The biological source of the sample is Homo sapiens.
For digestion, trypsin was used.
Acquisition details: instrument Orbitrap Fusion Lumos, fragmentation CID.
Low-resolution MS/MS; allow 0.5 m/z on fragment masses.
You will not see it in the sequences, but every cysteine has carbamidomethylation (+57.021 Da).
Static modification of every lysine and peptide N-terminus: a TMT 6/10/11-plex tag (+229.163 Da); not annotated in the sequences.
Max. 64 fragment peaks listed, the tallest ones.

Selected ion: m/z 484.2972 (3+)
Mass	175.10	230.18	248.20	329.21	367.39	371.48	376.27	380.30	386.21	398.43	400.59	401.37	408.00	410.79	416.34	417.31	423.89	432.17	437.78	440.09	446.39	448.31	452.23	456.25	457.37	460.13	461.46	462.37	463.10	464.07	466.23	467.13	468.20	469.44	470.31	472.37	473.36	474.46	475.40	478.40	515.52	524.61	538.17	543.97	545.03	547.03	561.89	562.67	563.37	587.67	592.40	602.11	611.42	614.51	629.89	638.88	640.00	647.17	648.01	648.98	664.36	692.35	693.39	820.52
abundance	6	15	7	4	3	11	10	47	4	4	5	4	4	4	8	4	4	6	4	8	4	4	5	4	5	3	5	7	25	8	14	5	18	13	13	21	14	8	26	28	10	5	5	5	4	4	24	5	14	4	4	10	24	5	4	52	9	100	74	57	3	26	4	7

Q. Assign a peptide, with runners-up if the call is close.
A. VSFEQVKR [98%]

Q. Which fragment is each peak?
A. y1 = 175.10; y4^2 = 380.30; y7^2 = 561.89; b1 = 329.21; b2 = 416.34; b3 = 563.37; b4 = 692.35; b5 = 820.52; b7^2 = 638.88; p-18^3 = 478.40; b4 iso1 = 693.39

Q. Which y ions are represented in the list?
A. y1, y4 and y7.

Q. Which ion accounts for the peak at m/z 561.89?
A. The identity of the m/z 561.89 peak is y7^2: the last 7 residues (SFEQVKR), charge 2+.

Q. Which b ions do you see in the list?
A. b1, b2, b3, b4, b5 and b7.

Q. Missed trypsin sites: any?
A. Number missed: 1, directly after K7.